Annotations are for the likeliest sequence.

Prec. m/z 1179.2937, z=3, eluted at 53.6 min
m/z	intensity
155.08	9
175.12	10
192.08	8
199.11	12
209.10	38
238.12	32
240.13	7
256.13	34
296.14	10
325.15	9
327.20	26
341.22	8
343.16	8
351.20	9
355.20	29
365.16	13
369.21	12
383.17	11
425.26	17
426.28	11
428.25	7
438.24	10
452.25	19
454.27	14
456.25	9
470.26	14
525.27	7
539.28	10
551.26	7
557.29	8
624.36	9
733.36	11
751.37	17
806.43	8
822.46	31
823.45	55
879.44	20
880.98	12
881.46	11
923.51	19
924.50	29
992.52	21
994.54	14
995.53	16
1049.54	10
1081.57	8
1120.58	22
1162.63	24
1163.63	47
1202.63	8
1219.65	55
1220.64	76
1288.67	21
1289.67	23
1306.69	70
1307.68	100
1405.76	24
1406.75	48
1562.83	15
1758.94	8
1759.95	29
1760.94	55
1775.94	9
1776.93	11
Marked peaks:
y13 1307.68
y12 1220.64
b14 1306.69
y18 1760.94
b13 1219.65
y7 823.45
y14 1406.75
y11 1163.63
b2 209.10
int SPA 256.13
int SPA-H2O 238.12
y8 924.50
int AVSP 355.20
b31^2+ 1405.76
b14-NH3 1289.67
b12 1120.58
b10 992.52
b14-H2O 1288.67
b9 879.44
b8 751.37
y3 425.26
y9 995.53
y16 1562.83
int PGTLT 470.26
int PTGVV 454.27
b4-H2O 365.16
int TP 199.11
y18^2+ 880.98
int PASL 369.21
b19 isotope 1776.93
b4 383.17
b8-H2O 733.36
y1 175.12
int PAATP 438.24
int PAATPT 539.28
b11 1049.54
b3 296.14
b19 1775.94
int PG 155.08
int SSPA 343.16
b13-NH3 1202.63
y7-NH3 806.43
int LGAV 341.22
b11^2+ 525.27
b6 551.26
int PAA 240.13
Putative IDs:
1. AHSSPASLQLGAVSPGTLTPTGVVSGPAATPTAQ(deam)HLR, probability 0.60
2. something unlisted, probability 0.40
Precursor neutral mass: 3534.859 Da

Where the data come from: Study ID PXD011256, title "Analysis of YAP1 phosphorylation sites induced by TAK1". The biological material was derived from Homo sapiens. Sample conditions: strain: HEK293T; material: cells; genotype: Flag-YAP with HA-TAK1 overexpression; extract: anti-Flag immunoprecipitate (YAP). Protease: trypsin. Measured on LTQ Orbitrap Elite (HCD).